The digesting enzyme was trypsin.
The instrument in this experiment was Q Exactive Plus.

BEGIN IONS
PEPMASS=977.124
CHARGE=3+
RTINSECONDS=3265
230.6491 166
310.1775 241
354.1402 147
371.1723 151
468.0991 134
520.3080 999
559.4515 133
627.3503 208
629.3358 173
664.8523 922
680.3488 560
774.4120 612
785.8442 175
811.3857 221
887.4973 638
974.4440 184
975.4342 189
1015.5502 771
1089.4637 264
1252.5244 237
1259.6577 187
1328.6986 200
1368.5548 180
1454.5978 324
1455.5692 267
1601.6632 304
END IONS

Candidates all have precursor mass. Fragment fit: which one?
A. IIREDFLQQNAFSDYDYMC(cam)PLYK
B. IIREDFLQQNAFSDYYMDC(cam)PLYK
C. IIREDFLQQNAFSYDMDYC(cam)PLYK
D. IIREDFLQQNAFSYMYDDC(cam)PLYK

Answer: A
Matched fragment ions of the b and y series: 16 for A, 14 for B, 13 for C and 12 for D.

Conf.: 99%
Interpreted peaks: y2 310.18; int(C(cam)PL) 371.17; y4 520.31; b5 627.35; b10(2+) 629.34; b11(2+) 664.85; y5 680.35; b6 774.41; y6 811.39; b7 887.50; y7 974.44; b8 1015.55; y8 1089.46; y9 1252.52; b11 1328.70; y11 1454.60; y12 1601.66